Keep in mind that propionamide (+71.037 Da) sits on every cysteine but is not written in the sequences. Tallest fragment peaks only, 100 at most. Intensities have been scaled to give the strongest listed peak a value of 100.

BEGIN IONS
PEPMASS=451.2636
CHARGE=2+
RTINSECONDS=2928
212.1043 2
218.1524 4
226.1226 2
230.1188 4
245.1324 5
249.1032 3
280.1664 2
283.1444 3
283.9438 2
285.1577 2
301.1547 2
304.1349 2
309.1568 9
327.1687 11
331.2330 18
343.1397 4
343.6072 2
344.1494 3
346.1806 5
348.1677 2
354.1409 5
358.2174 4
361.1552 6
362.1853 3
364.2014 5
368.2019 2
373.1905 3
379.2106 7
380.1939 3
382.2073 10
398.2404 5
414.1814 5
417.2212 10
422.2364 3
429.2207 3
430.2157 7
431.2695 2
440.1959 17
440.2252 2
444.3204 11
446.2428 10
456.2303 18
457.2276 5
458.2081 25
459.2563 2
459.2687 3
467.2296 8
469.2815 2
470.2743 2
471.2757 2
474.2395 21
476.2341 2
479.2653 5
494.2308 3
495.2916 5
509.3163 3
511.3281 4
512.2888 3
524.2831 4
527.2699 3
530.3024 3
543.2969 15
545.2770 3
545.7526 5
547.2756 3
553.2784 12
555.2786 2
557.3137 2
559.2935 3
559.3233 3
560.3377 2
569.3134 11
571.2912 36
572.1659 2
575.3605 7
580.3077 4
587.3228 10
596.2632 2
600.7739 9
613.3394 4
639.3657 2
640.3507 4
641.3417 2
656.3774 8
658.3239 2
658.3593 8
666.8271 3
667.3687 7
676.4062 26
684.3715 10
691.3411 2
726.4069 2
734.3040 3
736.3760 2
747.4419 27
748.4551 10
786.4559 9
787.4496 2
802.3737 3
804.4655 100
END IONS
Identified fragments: 218.1524 y2, 331.2330 y3, 444.3204 y4, 575.3605 y5, 676.4062 y6, 747.4419 y7, 804.4655 y8, 226.1226 b3, 327.1687 b4, 458.2081 b5, 571.2912 b6, 684.3715 b7, 786.4559 y8-H2O, 787.4496 y8-NH3, 309.1568 b4-H2O, 440.1959 b5-H2O, 553.2784 b6-H2O, 430.2157 a5, 543.2969 a6, 656.3774 a7, 245.1324 internal ML, 304.1349 internal ATM, 346.1806 internal TML, 358.2174 internal MLL, 361.1552 internal GATM
Interpretation: PGATMLLAK
Posterior probability: 99%
Mods: none
Theoretical neutral mass: 900.5103 Da
Matched intensity: 54%
Backbone bonds with an ion: 7 of 8
Protein match: Methylmalonate-semialdehyde/malonate-semialdehyde dehydrogenase [acylating], mitochondrial (ALDH6A1, Q02252)
Protein positions: 215-223
Neutral mass: 900.513 Da
Termini: one end was not made by the enzyme

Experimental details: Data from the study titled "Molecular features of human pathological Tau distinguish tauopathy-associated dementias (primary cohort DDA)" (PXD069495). Taxon: Homo sapiens. Conditions of this sample: material: cerebral cortex; clinical group: chronic traumatic encephalopathy; extract: sarkosyl-insoluble fraction. The proteins had been digested by trypsin. Instrument = timsTOF Pro.